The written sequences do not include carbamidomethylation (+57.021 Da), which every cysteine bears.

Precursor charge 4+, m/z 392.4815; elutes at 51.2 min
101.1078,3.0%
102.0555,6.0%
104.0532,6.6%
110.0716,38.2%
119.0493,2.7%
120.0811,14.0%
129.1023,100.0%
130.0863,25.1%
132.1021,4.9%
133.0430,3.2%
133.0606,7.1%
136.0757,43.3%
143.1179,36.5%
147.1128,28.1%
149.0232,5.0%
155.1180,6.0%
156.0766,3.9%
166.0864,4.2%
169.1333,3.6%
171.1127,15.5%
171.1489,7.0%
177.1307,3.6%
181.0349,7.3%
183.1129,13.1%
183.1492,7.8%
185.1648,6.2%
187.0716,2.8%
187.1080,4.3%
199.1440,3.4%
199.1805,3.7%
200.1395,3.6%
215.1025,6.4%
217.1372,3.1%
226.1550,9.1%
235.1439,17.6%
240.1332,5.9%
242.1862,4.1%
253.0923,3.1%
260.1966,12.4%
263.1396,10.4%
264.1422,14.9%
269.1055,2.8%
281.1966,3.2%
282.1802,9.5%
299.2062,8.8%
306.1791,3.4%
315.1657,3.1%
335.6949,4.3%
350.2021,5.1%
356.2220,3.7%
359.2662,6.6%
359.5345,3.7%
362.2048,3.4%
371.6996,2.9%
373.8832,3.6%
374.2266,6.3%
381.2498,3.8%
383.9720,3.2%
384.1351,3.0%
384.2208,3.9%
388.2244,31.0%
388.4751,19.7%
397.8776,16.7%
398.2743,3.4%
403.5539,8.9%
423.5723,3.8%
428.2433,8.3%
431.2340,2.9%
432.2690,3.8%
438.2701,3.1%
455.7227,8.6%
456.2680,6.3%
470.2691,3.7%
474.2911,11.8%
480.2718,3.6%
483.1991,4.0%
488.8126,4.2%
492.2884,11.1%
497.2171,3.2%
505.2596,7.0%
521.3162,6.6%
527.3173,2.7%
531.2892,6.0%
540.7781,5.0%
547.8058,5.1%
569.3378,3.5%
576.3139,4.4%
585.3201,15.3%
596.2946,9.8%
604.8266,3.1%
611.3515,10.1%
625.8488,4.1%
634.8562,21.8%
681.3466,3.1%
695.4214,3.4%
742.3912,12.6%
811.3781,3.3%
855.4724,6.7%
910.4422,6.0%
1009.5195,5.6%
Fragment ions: 147.11 (y1), 260.20 (y2), 359.27 (y3), 474.29 (y4), 611.35 (y5), 306.18 (y5++), 742.39 (y6), 371.70 (y6++), 855.47 (y7), 428.24 (y7++), 492.29 (y8++), 585.32 (y10++), 634.86 (y11++), 423.57 (y11+++), 480.27 (y13+++), 200.14 (b2), 299.21 (b3), 398.27 (b4), 604.83 (b11++), 403.55 (b11+++), 129.10 (y1-H2O), 130.09 (y1-NH3), 242.19 (y2-H2O), 547.81 (y9-H2O++), 576.31 (y10-H2O++), 625.85 (y11-H2O++), 183.11 (b2-NH3), 281.20 (b3-H2O), 282.18 (b3-NH3), 381.25 (b4-NH3), 438.27 (b5-NH3), 470.27 (b9-NH3++), 101.11 (a1), 388.22 (precursor-NH3++++), 315.17 (internal GEK), 384.14 (internal MHD), 483.20 (internal MHDV), 497.22 (internal IMHD), 102.06 (E immonium), 104.05 (M immonium), 110.07 (H immonium), 388.48 (precursor-NH3++++ isotope)
Top candidate: KAVVGEKIMHDVIK
Reliability: 99%
Elemental formula: C70H123N19O19S; Theoretical neutral mass: 1565.8963 Da; Matched intensity: 54%; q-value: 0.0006; Source protein: Syntaxin-binding protein 1 (STXBP1, P61764); Precursor neutral mass: 1565.897 Da

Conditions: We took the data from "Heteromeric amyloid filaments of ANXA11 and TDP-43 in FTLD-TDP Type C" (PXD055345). The biological material was derived from Homo sapiens. Sample conditions: material: prefrontal cortex, sarkosyl-insoluble filament extract; clinical group: FTLD-TDP type C; extract: sarkosyl-insoluble, chymotrypsin digest; fraction: 4. Proteins were subjected to digestion with chymotrypsin. Setup: Q Exactive Plus, HCD.